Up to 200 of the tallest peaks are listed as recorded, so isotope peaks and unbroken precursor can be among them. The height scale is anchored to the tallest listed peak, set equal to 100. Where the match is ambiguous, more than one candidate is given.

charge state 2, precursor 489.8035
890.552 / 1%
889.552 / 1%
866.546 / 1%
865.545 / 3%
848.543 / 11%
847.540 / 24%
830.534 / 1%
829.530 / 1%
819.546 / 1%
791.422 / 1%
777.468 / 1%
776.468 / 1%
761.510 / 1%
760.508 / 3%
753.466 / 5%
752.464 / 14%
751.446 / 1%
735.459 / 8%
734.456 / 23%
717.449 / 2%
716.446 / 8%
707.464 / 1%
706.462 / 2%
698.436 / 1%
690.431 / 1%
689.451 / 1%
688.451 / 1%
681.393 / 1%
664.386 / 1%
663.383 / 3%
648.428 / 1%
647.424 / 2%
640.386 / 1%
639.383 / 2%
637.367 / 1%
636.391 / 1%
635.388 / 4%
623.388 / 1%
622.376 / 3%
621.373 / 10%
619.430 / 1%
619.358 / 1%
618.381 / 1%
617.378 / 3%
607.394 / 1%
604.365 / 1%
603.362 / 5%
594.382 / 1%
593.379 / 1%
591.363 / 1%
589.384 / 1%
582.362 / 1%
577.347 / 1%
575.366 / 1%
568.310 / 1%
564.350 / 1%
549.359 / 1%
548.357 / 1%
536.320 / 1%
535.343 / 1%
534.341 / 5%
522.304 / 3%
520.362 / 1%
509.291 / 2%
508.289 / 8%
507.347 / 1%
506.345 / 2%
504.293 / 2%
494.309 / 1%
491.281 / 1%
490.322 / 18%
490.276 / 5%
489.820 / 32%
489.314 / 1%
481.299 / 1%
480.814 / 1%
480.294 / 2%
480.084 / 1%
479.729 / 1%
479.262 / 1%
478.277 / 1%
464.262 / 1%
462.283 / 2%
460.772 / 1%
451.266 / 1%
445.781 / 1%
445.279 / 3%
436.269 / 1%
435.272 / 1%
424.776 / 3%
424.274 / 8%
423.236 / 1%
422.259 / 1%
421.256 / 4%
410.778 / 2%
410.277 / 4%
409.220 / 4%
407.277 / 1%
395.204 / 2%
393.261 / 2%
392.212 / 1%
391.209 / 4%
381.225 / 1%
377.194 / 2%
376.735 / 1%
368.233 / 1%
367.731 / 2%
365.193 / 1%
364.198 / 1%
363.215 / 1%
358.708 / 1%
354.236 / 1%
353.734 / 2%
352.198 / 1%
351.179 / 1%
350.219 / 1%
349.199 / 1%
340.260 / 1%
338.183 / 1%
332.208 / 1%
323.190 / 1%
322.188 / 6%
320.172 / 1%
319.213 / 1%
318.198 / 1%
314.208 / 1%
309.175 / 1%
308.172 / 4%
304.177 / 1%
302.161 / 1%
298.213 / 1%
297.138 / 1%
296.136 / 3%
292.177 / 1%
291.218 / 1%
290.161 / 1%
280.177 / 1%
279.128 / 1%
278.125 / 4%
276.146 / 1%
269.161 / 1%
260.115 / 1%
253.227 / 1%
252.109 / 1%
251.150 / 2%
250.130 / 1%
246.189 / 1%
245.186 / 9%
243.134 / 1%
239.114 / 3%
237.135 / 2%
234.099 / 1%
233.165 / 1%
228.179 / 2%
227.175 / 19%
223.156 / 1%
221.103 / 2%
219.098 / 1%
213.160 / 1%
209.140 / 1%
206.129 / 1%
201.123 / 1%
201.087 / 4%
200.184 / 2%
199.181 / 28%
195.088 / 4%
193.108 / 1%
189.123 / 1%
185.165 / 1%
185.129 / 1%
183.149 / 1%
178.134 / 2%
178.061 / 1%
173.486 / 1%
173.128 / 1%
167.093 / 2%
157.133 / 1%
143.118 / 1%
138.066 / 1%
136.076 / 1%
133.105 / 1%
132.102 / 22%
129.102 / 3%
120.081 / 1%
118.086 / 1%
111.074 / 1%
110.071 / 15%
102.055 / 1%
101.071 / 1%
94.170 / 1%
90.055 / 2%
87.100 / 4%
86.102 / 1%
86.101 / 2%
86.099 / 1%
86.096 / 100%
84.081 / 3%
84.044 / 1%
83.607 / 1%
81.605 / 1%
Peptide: LLALHVLEA
Assignment confidence: very likely
Close rivals: n/a
Modifications: none
Formula: C46H79N11O12
Calculated mass: 977.5910 Da
Backbone bonds with an ion: 7 of 8
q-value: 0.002
Observed mass: 977.592 Da
Order not shown by the fragments: none
Identified fragments:
84.044 → immonium E-18
86.096 → immonium L/I
90.055 → y1
102.055 → immonium E
110.071 → immonium H
111.074 → immonium H 13C
157.133 → int. LA-28
185.129 → int. LA
185.165 → int. VL-28
199.181 → a2
200.184 → a2 13C
201.087 → y2-18
209.140 → int. HV-28
213.160 → int. VL
219.098 → y2
223.156 → int. LH-28
227.175 → b2
228.179 → b2 13C
237.135 → int. HV
243.134 → int. LE
251.150 → int. LH
298.213 → b3
322.188 → int. ALH
323.190 → int. ALH 13C
350.219 → int. LHV
421.256 → int. ALHV
422.259 → int. ALHV 13C
435.272 → int. LALH
445.279 → b8^2
445.781 → b8^2 13C
479.262 → int. HVLE
520.362 → a5
548.357 → b5
549.359 → b5 13C
568.310 → y5
619.430 → a6
647.424 → b6
648.428 → b6 13C
663.383 → y6-18
664.386 → y6-18 13C
681.393 → y6
760.508 → b7
761.510 → b7 13C
889.552 → b8
890.552 → b8 13C

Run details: Sample from Homo sapiens. Sample details: run type: fraction series; strain: SK-N-MC expressing HLA-A*02:01; material: cells; health: Ewing sarcoma; treatment: interferon gamma; dose: 100 IU/mL; time: 24 h; extract: HLA class I peptides (bb7.2 immunoprecipitation); fraction: 9. Digestion: none; peptides measured without protease treatment. Recorded with HCD fragmentation (instrument: Orbitrap Fusion).